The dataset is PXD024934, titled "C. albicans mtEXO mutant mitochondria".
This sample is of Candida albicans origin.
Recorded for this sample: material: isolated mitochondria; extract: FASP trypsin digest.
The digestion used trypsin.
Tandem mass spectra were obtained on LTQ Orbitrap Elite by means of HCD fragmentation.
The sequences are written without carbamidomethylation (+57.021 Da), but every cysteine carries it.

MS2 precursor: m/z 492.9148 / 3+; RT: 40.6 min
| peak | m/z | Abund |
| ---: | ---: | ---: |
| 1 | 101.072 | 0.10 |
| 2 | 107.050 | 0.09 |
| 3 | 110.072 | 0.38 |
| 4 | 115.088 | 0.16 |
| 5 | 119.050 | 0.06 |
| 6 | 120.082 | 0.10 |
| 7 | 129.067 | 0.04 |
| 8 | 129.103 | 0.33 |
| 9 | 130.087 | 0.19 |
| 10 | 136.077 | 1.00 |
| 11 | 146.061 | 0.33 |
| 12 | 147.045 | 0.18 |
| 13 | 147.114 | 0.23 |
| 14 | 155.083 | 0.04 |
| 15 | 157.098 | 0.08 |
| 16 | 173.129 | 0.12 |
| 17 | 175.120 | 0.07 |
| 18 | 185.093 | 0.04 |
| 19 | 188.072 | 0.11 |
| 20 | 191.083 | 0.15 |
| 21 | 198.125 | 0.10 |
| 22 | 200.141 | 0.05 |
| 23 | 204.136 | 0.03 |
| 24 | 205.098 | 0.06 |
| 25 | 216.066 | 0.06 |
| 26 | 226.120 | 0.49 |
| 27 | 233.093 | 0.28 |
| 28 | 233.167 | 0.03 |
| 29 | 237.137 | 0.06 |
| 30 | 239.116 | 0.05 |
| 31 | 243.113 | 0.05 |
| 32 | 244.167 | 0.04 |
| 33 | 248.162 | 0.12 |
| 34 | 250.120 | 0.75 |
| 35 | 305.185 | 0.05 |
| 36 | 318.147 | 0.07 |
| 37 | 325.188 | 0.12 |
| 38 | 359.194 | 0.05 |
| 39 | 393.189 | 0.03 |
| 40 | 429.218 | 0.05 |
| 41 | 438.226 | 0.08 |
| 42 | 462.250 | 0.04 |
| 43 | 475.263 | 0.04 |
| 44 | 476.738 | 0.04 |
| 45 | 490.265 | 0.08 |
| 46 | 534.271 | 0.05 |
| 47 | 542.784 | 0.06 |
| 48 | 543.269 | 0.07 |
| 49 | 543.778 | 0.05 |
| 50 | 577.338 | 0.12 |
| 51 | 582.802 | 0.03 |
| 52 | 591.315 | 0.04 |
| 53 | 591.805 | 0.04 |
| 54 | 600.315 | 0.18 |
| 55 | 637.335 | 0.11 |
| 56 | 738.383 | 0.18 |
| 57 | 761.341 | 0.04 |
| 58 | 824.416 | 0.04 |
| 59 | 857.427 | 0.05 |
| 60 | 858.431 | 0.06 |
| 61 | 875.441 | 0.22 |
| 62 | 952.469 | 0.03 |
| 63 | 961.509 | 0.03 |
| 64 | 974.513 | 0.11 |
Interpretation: NYPQVHTFNQTK - 99%
Modified residues: none
Monoisotopic mass: 1475.7157 Da
Protein's organism: Candida albicans
Order not fixed by the main ion series: N1-Y2, P3-Q4, N9-Q10
Peaks accounted for:
- imm. Q, 101.072
- imm. H, 110.072
- imm. F, 120.082
- y1-H2O, 129.103
- y1-NH3, 130.087
- imm. Y, 136.077
- y1, 147.114
- int(PQ-CO), 198.125
- int(PQ), 226.120
- int(VH), 237.137
- int(HT), 239.116
- y2, 248.162
- a2, 250.120
- int(PQV), 325.188
- y3-NH3, 359.194
- y7-H2O²⁺, 429.218
- y7²⁺, 438.226
- int(PQVH), 462.250
- y4, 490.265
- y9-H2O²⁺, 542.784
- y10-H2O²⁺, 591.315
- y10-NH3²⁺, 591.805
- y10²⁺, 600.315
- y5, 637.335
- y6, 738.383
- y7-H2O, 857.427
- y7, 875.441
- y8, 974.513